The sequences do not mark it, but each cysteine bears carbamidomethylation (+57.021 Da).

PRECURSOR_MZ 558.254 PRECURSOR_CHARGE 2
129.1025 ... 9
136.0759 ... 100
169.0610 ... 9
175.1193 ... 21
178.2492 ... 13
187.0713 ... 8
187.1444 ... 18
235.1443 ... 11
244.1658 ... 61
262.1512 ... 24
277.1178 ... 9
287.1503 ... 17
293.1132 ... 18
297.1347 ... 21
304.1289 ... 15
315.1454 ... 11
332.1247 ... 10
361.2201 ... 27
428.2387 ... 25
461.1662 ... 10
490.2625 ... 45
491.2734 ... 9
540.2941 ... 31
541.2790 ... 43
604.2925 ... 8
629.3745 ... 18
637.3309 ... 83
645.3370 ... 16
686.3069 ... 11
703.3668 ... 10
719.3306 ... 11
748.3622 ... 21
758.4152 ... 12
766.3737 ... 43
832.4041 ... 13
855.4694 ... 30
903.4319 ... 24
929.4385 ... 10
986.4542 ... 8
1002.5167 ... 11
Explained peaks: y1 (175.1193), y2 (262.1512), y3 (361.2201), y4 (490.2625), y5 (637.3309), y6 (766.3737), y7 (929.4385), y8 (986.4542), b2 (187.0713), y6-H2O (748.3622), b2-H2O (169.0610), b3-H2O (332.1247), b4-H2O (461.1662), int. EF (277.1178), int. YE (293.1132), Y immonium (136.0759)
Rank 1: EGYEFEVSR
Match probability: 99%
Runners-up: none found
PTMs: none
Molecular formula: C49H70N12O18
Theoretical neutral mass: 1114.4931 Da
Backbone bonds with an ion: 8 of 8
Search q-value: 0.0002
Order not fixed by the main ion series: none

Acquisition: The sample was sourced from Moorella thermoacetica ATCC 39073. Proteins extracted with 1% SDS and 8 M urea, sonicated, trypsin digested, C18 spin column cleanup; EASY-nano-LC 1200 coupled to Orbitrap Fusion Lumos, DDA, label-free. Digestion: trypsin. Instrument: Orbitrap Fusion Lumos (fragmentation by HCD).